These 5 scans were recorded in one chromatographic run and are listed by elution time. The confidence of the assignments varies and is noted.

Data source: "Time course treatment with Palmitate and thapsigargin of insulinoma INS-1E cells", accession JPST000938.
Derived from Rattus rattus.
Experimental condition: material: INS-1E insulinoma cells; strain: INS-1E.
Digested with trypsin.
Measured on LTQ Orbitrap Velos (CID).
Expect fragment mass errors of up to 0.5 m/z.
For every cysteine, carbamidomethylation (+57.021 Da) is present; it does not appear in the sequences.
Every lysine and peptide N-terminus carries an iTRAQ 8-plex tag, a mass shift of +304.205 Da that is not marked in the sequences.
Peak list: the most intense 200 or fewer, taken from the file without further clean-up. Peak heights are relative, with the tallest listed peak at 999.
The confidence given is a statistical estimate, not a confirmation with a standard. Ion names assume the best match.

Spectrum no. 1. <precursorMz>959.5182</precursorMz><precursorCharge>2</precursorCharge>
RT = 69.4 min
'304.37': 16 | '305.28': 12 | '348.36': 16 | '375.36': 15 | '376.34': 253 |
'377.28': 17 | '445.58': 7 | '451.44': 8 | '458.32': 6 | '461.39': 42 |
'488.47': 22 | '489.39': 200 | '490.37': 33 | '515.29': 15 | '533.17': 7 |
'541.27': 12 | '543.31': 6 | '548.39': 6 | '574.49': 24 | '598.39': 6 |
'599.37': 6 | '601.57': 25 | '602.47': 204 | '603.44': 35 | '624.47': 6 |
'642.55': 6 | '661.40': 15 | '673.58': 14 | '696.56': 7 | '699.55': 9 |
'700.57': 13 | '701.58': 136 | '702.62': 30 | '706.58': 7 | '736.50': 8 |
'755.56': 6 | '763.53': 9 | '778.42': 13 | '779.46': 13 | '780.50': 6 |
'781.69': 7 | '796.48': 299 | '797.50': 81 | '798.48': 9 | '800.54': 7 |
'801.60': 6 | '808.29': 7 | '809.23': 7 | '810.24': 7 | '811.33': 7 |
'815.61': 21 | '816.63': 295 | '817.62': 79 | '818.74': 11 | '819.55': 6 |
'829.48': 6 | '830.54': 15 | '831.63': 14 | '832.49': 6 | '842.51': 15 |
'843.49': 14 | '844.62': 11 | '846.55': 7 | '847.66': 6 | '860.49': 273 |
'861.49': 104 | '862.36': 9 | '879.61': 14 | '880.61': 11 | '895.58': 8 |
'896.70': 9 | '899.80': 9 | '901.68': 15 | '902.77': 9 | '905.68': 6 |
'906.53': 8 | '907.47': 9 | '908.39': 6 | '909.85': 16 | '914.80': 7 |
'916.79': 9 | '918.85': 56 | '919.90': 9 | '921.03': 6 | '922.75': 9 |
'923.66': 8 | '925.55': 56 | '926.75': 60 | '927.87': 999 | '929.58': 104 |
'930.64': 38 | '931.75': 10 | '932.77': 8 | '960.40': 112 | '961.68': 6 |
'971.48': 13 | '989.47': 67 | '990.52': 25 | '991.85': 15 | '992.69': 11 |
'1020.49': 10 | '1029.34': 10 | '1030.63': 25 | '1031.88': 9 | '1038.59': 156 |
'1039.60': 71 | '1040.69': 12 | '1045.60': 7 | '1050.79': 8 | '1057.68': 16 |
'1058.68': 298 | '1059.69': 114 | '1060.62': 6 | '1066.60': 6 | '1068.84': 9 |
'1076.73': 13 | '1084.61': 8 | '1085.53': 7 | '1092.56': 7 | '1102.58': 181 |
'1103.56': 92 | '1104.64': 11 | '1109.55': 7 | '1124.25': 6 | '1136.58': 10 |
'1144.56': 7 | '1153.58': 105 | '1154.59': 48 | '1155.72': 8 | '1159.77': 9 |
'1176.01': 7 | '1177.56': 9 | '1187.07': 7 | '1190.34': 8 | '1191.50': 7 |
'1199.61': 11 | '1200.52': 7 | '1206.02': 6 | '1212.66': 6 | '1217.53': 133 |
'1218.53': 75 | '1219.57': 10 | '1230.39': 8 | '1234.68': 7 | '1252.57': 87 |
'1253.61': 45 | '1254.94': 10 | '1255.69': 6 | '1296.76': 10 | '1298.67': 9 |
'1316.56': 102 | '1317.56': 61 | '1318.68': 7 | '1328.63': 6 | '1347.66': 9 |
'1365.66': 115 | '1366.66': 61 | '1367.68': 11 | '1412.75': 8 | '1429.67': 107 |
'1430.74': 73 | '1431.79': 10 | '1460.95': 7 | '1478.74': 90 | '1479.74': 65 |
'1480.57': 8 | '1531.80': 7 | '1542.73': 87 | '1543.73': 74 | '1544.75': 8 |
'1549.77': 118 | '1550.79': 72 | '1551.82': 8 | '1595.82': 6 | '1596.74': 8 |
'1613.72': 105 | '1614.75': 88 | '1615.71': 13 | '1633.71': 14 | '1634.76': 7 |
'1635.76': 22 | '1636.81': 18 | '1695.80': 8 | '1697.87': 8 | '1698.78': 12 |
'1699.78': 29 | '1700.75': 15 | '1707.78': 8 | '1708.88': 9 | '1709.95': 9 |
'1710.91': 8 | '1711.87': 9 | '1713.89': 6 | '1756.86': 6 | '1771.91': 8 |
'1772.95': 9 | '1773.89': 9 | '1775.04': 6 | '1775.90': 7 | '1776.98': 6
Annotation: y8 = 860.49, y9 +E = 989.47, y10 +L = 1102.58, y11 +D = 1217.53, y12 +V = 1316.56, y13 +L = 1429.67, y14 +I = 1542.73, b1 +A = 376.34, b2 +I = 489.39, b3 +L = 602.47, b4 +V = 701.58, b5 +D = 816.63, b6 +L = 929.58, b7 +E = 1058.68, a2 = 461.39, a3 = 574.49, a7 = 1030.63, b1 M+1 = 377.28, b2 M+1 = 490.37, b3 M+1 = 603.44, b4 M+1 = 702.62, b5 M+1 = 817.62, y8 M+1 = 861.49, b6 M+1 = 930.64, y9 M+1 = 990.52, b7 M+1 = 1059.69, y10 M+1 = 1103.56, y11 M+1 = 1218.53, y12 M+1 = 1317.56, y13 M+1 = 1430.74, y14 M+1 = 1543.73
Proposed peptides:
* AILVDLEPGTM[Oxidation]D[Dehydrated]SVR (confidence 35%)
* AILVDLEP[Oxidation]GTMD[Dehydrated]SVR (confidence 30%)
* AILVDLEPGT[Dehydrated]M[Oxidation]DSVR (confidence 15%)
* AILVDLEPGTM[Oxidation]DS[Dehydrated]VR (confidence 5%)

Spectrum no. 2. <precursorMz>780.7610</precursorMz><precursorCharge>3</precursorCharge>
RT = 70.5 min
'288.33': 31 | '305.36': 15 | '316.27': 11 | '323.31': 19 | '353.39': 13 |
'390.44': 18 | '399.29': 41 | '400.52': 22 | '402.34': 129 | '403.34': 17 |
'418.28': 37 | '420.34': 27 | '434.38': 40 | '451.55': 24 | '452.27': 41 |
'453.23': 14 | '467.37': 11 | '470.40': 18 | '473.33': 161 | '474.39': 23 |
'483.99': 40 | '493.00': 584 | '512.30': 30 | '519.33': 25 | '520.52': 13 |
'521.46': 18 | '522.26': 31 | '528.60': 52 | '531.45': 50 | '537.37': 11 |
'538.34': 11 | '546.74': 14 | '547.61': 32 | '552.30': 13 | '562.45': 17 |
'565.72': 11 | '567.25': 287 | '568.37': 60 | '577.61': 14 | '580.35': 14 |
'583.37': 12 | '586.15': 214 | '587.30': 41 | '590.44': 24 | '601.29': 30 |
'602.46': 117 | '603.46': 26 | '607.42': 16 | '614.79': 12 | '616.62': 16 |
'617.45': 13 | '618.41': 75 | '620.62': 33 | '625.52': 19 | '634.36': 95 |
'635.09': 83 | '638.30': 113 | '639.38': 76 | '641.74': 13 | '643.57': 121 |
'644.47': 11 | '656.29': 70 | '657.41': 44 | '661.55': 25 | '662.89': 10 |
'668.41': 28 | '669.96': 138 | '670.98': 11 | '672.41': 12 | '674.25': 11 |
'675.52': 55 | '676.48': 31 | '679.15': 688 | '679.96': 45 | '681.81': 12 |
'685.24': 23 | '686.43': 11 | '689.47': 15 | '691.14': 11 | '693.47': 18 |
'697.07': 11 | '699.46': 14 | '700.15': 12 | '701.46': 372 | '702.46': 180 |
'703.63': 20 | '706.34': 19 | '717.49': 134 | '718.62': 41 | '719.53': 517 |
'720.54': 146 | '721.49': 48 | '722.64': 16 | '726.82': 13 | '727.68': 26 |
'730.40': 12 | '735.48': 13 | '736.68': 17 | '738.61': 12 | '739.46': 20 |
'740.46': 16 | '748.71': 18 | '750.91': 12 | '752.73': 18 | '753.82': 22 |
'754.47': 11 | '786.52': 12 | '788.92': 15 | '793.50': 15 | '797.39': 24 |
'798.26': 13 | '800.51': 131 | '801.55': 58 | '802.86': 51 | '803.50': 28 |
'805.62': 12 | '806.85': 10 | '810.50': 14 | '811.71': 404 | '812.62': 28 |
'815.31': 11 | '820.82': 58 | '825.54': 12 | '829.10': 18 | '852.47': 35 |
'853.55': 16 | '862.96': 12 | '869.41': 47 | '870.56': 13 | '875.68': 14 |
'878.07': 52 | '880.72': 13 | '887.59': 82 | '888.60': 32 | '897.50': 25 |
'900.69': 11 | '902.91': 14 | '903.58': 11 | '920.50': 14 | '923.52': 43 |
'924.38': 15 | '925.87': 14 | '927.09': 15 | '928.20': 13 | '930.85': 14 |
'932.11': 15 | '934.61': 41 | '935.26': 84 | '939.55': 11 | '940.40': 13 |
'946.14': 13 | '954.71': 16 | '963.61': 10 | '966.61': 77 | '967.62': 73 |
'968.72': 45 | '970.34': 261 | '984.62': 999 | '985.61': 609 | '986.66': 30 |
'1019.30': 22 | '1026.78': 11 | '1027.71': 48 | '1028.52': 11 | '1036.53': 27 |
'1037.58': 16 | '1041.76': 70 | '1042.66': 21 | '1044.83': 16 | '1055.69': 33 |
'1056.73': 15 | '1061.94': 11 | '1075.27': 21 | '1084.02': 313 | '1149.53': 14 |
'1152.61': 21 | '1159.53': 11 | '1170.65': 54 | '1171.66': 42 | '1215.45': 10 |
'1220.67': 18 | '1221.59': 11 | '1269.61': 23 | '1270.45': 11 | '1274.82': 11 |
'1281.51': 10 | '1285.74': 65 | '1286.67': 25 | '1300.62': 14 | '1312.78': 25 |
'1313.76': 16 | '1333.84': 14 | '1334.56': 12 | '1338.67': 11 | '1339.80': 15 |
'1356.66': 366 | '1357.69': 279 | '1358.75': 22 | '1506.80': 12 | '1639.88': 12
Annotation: nothing assigned
Proposed peptides: unknown

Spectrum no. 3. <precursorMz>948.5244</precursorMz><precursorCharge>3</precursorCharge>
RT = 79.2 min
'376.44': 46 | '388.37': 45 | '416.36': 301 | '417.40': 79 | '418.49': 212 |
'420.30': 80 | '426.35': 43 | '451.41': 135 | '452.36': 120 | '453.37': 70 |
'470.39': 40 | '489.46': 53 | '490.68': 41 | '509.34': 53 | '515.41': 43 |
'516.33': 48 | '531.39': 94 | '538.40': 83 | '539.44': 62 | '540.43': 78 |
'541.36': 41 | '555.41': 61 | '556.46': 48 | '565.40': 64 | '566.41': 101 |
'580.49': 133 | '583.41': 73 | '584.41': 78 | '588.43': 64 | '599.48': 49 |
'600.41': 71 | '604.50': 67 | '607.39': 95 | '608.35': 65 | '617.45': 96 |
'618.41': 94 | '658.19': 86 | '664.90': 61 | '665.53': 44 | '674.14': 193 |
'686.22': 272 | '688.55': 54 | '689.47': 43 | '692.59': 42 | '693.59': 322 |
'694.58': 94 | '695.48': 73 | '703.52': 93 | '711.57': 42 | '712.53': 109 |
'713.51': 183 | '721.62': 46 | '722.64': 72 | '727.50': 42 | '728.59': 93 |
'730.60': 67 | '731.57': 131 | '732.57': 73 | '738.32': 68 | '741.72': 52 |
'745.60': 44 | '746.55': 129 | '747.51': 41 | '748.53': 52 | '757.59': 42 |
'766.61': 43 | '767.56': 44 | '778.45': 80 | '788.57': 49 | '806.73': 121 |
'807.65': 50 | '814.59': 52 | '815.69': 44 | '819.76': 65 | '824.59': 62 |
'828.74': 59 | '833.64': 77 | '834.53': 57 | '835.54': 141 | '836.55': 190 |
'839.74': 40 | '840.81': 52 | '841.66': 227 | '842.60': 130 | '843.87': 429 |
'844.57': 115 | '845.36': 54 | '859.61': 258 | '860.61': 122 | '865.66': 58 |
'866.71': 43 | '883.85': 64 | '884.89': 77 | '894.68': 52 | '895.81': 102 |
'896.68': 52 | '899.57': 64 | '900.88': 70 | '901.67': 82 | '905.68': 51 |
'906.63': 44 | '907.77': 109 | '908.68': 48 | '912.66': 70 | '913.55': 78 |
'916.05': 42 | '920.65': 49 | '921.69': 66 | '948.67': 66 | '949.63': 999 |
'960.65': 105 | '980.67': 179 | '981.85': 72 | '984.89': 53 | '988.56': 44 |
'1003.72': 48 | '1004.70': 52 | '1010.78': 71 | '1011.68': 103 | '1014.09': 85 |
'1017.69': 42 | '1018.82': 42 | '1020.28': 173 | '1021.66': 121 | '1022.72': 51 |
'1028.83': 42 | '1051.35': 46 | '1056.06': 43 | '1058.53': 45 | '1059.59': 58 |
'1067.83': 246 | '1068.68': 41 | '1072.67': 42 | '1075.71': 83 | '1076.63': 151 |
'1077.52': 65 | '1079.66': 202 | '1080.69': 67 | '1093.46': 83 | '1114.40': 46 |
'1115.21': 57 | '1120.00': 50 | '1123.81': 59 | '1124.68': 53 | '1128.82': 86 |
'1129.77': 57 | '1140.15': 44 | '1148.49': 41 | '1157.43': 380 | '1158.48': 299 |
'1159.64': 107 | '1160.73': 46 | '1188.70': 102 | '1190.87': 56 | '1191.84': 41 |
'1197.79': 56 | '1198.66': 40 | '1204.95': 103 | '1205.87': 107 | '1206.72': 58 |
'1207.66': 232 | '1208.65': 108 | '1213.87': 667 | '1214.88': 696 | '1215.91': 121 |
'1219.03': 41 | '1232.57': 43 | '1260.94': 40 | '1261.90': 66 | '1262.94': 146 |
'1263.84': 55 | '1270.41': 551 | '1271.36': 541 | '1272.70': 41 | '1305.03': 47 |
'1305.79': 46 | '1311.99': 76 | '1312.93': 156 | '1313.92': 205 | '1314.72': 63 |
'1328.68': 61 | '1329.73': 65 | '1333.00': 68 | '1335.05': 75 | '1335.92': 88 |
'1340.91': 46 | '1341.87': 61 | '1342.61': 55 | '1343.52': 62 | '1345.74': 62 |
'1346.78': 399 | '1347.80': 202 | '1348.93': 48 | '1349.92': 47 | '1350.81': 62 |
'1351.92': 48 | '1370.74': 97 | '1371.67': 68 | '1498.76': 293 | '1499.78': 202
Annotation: y4 = 416.36, y8 = 788.57, y9 +L = 901.67, y12(2+) +GRV = 607.39, y13(2+) +T = 658.19, y14(2+) +E = 722.64, y16(2+) +LE = 843.87, y21(2+) = 1093.46, b1 +I = 418.49, b14(2+) = 844.57, b21(2+) = 1214.88, y5 or b2 = 531.39, y22(2+) or b19(2+) = 1128.82, b20(2+) or y23(2+) = 1157.43, y12 or y24(2+) = 1213.87, y4 M+1 = 417.40
Proposed peptides:
* ILGAD[Dehydrated]TSVDLEETGRVLSIGDGIAR (confidence 35%)
* ILGADT[Dehydrated]SVDLEETGRVLSIGDGIAR (confidence 25%)
* ILGADTS[Dehydrated]VDLEETGRVLSIGDGIAR (confidence 20%)
* ILGADTSVD[Dehydrated]LEETGRVLSIGDGIAR (confidence 5%)

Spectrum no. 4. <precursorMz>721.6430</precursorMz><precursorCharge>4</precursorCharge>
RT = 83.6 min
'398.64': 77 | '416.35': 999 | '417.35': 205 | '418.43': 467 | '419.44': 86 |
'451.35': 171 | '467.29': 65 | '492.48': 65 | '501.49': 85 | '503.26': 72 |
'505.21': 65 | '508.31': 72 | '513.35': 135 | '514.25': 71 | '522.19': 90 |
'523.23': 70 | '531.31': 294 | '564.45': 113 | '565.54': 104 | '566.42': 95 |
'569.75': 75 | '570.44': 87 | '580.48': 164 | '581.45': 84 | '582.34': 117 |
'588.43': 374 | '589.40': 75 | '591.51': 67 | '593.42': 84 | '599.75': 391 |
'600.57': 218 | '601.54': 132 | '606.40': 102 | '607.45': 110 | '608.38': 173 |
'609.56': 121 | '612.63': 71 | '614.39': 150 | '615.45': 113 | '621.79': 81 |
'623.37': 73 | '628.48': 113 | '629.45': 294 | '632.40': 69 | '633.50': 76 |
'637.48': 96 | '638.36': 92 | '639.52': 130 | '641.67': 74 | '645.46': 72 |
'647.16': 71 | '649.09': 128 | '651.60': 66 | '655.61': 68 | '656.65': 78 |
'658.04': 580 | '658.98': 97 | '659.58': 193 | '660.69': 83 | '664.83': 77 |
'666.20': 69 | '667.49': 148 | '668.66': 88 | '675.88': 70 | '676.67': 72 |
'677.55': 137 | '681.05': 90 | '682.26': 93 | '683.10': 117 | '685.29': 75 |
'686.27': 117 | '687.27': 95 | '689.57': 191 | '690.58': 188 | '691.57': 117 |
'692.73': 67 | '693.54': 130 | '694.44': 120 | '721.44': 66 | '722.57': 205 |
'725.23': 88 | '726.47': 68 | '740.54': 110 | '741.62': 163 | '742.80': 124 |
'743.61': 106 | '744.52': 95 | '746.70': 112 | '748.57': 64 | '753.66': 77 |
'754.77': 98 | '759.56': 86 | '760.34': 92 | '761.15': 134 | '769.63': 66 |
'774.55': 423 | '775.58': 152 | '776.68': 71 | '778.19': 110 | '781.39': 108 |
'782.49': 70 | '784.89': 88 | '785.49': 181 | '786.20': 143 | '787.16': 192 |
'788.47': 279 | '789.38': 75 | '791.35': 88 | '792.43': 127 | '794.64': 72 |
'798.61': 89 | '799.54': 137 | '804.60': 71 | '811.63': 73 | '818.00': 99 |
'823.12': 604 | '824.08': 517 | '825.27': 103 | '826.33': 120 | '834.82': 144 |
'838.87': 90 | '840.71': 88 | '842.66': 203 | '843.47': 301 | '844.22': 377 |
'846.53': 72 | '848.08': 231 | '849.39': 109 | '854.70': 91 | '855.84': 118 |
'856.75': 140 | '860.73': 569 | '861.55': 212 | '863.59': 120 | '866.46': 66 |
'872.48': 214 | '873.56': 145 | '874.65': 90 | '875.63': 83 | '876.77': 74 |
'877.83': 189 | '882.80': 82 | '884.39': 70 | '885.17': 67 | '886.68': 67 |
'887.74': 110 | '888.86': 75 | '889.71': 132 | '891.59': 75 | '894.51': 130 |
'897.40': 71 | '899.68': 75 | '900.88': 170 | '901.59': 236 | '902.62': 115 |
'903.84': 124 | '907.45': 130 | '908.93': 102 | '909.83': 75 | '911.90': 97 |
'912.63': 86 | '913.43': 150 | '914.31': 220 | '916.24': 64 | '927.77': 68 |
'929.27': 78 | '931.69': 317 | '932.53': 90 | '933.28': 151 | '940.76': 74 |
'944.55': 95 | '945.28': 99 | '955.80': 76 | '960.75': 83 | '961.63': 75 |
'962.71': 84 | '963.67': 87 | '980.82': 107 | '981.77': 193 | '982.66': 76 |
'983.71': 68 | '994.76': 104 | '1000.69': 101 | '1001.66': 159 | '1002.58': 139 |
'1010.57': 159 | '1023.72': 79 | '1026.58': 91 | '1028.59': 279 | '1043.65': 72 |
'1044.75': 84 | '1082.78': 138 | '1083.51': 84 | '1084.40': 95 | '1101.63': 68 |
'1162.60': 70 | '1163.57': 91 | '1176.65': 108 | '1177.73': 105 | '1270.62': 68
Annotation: y4 = 416.35, y5 +D = 531.31, y8 +SIG = 788.47, y9 +L = 901.59, y10 +V = 1000.69, y12(2+) +GR = 607.45, y13(2+) +T = 658.04, y15(2+) +EE = 787.16, y16(2+) +L = 843.47, y20(2+) = 1044.75, y24(3+) = 823.12, b1 +I = 418.43, b4 +LGA = 659.58, b3 or y6 = 588.43, y4 M+1 = 417.35, b1 M+1 = 419.44, b4 M+1 = 660.69, y8 M+1 = 789.38, y9 M+1 = 902.62
Proposed peptides:
* ILGADTSVDLEETGRVLSIGDGIAR with a sodium ion in place of a proton (+21.982 Da) (unlocalised) (confidence 90%)

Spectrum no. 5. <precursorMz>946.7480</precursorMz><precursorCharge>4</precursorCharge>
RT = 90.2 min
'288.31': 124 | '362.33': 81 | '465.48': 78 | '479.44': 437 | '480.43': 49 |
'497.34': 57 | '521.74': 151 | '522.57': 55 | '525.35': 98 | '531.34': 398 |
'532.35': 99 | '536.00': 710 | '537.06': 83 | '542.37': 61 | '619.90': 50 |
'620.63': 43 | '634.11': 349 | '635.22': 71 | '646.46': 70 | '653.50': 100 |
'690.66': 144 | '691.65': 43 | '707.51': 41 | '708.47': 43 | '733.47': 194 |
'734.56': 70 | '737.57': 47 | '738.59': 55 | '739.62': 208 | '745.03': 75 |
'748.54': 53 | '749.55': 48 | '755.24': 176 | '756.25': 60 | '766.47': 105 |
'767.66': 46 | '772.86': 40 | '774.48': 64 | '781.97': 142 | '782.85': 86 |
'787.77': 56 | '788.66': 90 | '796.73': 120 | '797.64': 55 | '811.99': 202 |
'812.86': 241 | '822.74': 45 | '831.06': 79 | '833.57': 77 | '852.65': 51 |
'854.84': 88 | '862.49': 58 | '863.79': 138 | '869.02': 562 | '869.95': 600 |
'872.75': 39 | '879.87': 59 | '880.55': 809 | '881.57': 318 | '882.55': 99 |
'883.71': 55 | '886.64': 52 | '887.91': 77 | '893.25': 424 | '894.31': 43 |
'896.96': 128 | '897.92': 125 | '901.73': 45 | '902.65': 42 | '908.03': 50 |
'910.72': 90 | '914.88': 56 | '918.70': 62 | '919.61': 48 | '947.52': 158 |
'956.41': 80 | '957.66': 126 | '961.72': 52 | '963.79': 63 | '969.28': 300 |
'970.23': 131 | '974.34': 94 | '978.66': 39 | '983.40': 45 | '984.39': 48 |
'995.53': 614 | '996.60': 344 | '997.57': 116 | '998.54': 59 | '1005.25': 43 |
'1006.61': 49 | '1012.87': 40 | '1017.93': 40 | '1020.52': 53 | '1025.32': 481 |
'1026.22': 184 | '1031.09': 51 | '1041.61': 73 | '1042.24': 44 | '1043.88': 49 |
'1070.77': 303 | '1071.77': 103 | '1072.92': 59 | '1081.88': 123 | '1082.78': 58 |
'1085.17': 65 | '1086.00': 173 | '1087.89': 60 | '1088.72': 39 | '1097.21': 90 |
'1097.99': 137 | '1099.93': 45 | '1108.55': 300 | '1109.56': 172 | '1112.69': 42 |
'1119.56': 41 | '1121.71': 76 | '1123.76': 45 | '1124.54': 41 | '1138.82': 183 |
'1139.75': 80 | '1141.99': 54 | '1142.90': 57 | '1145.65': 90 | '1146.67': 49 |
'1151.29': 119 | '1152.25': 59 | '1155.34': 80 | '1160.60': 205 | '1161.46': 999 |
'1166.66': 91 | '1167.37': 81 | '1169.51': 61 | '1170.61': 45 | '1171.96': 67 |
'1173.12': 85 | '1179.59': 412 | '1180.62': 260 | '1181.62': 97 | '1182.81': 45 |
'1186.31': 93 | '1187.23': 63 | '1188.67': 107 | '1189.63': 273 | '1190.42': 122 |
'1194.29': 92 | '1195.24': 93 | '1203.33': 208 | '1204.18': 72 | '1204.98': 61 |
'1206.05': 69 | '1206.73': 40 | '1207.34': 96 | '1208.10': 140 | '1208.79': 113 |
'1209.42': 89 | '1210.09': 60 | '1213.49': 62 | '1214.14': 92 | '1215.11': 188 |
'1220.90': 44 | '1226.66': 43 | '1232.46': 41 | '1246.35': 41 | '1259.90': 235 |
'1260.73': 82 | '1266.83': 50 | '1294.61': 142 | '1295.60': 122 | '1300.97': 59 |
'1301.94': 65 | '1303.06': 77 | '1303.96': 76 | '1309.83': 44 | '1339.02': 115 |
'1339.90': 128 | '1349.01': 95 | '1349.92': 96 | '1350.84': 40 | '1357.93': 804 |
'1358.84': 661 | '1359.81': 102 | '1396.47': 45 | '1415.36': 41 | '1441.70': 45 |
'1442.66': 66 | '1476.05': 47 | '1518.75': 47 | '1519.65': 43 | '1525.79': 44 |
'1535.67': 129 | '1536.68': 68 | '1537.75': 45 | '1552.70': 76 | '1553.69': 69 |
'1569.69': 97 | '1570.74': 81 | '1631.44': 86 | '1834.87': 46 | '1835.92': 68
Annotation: nothing assigned
Proposed peptides: unidentified